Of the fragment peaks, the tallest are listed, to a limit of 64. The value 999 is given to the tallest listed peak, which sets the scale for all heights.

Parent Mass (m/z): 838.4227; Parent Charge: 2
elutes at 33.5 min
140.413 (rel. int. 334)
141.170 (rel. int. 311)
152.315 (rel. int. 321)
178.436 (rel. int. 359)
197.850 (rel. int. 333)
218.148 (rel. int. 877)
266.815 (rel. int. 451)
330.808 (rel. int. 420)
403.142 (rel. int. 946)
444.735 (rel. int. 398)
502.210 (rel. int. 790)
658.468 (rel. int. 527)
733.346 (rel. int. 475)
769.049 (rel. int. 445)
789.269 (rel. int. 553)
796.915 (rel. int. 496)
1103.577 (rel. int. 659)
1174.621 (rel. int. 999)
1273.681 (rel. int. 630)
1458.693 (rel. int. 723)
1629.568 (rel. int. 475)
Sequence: [+57.0215]-SEEVATKEELVADAK
Confidence: 0.40
Precursor neutral mass: 1674.831 Da
Labelled peaks: 1174.621 = y11; 403.142 = b3; 218.148 = y2; 502.210 = b4; 1458.693 = b13; 1103.577 = y10; 1273.681 = y12

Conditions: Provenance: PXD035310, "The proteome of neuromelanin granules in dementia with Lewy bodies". Sample species: Homo sapiens. Protease: trypsin. Instrument and fragmentation method: Orbitrap Fusion Lumos, HCD.